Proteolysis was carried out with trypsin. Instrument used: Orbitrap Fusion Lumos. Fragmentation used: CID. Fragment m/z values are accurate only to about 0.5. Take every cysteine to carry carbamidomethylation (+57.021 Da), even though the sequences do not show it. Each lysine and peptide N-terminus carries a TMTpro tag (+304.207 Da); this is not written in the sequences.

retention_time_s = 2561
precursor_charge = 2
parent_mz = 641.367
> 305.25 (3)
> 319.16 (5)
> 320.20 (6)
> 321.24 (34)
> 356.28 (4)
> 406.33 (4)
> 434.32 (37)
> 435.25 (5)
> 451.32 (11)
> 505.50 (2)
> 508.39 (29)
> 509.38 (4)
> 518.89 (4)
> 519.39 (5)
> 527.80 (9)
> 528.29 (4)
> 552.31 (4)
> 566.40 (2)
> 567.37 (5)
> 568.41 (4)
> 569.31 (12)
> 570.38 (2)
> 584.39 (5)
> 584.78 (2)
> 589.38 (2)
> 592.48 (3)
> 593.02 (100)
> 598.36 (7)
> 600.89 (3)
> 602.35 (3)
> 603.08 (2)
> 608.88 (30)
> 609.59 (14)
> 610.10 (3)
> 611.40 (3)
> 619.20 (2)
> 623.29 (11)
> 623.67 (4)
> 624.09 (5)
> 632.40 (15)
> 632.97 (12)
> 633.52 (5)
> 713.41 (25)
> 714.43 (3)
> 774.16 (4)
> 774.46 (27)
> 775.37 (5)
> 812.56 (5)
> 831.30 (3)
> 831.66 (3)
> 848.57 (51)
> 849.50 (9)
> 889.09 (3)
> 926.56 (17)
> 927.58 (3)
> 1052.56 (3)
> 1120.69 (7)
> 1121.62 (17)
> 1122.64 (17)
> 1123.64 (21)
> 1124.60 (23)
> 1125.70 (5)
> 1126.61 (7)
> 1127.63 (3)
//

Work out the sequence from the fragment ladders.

The precursor appears at m/z 641.367 with charge 2+; its neutral mass is 1280.719 Da.

From a start of water plus a proton (19.018), the y ions read from the C-terminal end:
y1 451.32: +432.30 = K(+304.21)
y2 508.39: +57.07 = G
y3 623.29: +114.90 = D
y? 848.57: +225.28 = a gap that may be P + Q (this step gives no order)
End of the y ladder to MH+: 433.16 = E with the terminal +304.21

b ladder from the N-terminus, baseline proton = 1.007:
b1 434.32: +433.31 = E with the terminal +304.21
b3 602.35: +168.03 = a gap that may be A + P (this step gives no order)
b5 774.46: +172.11 = a gap that may be A + T, or D + G (this step gives no order)
From the final b ion to the whole peptide (MH+ minus water): 489.26 = a gap that may be G + K(+304.21) (this step gives no order)

Across the two ladders, b 602.35 to the complement of y 623.29: 57.09 = G

Combined: E<168.03>GDGK. These steps give only the mass of each gap.

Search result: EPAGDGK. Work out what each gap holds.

168.03 = PA (calculated 168.090)
Calculated mass 1280.722 Da; observed 1280.719 Da.

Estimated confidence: fairly high
Matched peaks: 451.32 -> y1 +K, 508.39 -> y2 +G, 623.29 -> y3 +D, 848.57 -> y6 +PAG, 434.32 -> b1 +E, 602.35 -> b3 +PA, 774.46 -> b5 +GD, 584.39 -> b3-18, 406.33 -> a1, 632.40 -> precursor-18^2+, 435.25 -> b1 M+1, 509.38 -> y2 M+1, 775.37 -> b5 M+1, 849.50 -> y6 M+1